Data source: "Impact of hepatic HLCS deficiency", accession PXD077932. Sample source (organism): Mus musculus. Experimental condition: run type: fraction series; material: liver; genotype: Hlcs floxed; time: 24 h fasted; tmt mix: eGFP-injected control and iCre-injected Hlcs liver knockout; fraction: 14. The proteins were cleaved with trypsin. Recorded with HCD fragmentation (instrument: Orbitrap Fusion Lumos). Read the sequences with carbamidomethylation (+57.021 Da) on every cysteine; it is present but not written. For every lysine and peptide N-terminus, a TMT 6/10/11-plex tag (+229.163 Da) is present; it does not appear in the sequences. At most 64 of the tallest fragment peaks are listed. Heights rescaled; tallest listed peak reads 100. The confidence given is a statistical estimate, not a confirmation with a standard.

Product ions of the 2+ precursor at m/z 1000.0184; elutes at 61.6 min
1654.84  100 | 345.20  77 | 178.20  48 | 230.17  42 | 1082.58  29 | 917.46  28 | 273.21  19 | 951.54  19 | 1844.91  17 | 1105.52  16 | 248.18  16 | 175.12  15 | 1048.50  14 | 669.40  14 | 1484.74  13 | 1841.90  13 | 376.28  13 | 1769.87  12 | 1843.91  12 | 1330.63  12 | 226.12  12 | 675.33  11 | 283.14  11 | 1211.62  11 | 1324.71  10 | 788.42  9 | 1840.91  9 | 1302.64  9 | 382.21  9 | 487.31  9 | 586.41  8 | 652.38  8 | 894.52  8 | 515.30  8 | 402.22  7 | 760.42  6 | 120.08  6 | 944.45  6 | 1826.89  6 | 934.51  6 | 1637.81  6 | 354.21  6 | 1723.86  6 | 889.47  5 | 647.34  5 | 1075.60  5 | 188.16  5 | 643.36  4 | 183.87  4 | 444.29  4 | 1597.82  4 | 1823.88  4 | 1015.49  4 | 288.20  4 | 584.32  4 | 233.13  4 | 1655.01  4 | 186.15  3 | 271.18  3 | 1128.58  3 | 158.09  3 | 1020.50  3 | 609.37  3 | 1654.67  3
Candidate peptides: {"N(+0.98)GICLEMGPQPQGVLR": "secure, 99%"}
Formula: C82[13C]4H144N23[15N]O26S2 | Calculated monoisotopic mass: 1998.0230 Da | Precursor error: -0.4 ppm | Backbone bonds with an ion: 12 of 15 | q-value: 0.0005 | Source protein: N-acyl-aromatic-L-amino acid amidohydrolase (carboxylate-forming) (Acy3, Q91XE4) | Residues whose order the peaks leave open: P9-Q10, P11-Q12, G13-V14
Assigned peaks:
158.09  y1-NH3
175.12  y1
226.12  int(PQ)
230.17  intact tag
271.18  y2-NH3
283.14  int(GPQ)
288.20  y2
345.20  b1
382.21  int(PQGV)
402.22  b2
444.29  y4
487.31  a3
515.30  b3
647.34  a4
652.38  y6-NH3
669.40  y6
675.33  b4
760.42  a5
788.42  b5
889.47  a6
894.52  y8
917.46  b6
934.51  y9-NH3
951.54  y9
1020.50  a7
1048.50  b7
1082.58  y10
1105.52  b8
1211.62  y11
1302.64  a10
1324.71  y12
1330.63  b10
1484.74  y13
1597.82  y14
1637.81  y15-NH3
1654.84  y15